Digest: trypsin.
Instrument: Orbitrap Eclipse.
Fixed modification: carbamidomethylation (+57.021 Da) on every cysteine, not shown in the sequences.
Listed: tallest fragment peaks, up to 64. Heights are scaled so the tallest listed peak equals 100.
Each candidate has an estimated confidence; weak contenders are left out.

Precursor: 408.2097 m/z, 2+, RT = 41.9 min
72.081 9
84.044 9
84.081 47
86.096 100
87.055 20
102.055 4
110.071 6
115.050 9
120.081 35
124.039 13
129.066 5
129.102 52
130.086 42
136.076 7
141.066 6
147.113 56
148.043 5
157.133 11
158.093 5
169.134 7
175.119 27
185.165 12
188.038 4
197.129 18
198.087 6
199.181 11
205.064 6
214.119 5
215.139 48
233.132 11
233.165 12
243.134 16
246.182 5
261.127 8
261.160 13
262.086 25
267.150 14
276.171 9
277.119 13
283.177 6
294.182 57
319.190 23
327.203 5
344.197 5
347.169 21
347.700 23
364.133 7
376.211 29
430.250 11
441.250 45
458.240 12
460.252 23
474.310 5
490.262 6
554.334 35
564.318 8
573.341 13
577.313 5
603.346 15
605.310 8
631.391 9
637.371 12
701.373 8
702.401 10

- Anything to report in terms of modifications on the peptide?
  Yes, list oxidation on M3.

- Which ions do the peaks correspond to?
  147.113 y1 | 294.182 y2 | 441.250 y3 | 554.334 y4 | 701.373 y5 | 115.050 b2 | 262.086 b3 | 129.102 y1-H2O | 130.086 y1-NH3 | 276.171 y2-H2O | 637.371 y5-CH4SO | 198.087 b3-CH4SO | 458.240 b5-CH4SO | 605.310 b6-CH4SO | 87.055 a2 | 376.211 precursor-CH4SO++ | 84.081 Imm-K-NH3 | 86.096 Imm-L/I | 120.081 Imm-F

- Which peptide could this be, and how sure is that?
  GGM(+15.99)IFFK (prob. 99%)

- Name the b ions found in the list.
  b2 and b3.

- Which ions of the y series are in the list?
  y1, y2, y3, y4 and y5.

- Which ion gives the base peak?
  m/z: 86.096 | Ion: Imm-L/I | Description: the immonium ion of leucine or isoleucine